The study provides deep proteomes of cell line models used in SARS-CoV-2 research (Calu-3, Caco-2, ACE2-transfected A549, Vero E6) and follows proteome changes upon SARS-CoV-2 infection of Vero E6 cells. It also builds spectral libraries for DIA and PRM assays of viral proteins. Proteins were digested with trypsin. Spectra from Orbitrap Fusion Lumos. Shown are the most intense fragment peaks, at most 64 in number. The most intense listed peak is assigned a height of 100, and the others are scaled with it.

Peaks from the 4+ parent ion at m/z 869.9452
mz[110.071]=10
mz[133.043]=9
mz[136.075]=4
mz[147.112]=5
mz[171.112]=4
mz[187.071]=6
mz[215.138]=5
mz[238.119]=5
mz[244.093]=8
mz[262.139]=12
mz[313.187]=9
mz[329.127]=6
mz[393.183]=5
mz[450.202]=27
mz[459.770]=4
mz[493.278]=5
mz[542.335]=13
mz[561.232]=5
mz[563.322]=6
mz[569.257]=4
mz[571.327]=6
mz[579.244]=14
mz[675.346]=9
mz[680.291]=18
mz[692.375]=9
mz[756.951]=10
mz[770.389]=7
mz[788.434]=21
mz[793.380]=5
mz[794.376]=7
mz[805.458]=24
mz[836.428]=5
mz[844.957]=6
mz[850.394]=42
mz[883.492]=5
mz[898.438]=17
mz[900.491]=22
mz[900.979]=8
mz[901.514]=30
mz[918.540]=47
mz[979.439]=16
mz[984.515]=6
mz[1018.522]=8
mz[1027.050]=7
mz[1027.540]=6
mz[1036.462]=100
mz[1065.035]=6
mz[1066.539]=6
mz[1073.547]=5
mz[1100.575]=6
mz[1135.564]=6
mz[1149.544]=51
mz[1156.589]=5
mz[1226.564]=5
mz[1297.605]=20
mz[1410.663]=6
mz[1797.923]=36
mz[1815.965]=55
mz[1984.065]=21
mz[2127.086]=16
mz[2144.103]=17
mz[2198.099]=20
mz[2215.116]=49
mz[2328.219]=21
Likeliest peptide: QLALHELIPATTYHVQPAC[Carbamidomethyl]AIIGEGLTEGMDK
Probability correct: 99%
Modified residues: carbamidomethylation on C19
Formula: C153H246N40O48S2
Precursor error: +1.1 ppm
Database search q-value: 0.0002
Annotated peaks: immonium H (110.071); immonium C(cam) (133.043); immonium Y (136.075); y1 (147.112); int IG (171.112); int GE (187.071); int LT (215.138); int GEG (244.093); y2 (262.139); b3 (313.187); int PAC[Carbamidomethyl] (329.127); y3 (393.183); y4 (450.202); b8++ (459.770); int LHEL (493.278); y5-H2O (561.232); y5 (579.244); b6-NH3 (675.346); y6 (680.291); b6 (692.375); b7-NH3 (788.434); y7 (793.380); b7 (805.458); y8 (850.394); b8-NH3 (901.514); b8 (918.540); y9 (979.439); y10 (1036.462); y11 (1149.544); b16 (1815.965); b18 (1984.065); b19-NH3 (2127.086); b19 (2144.103); b20-NH3 (2198.099); b20 (2215.116); b21 (2328.219)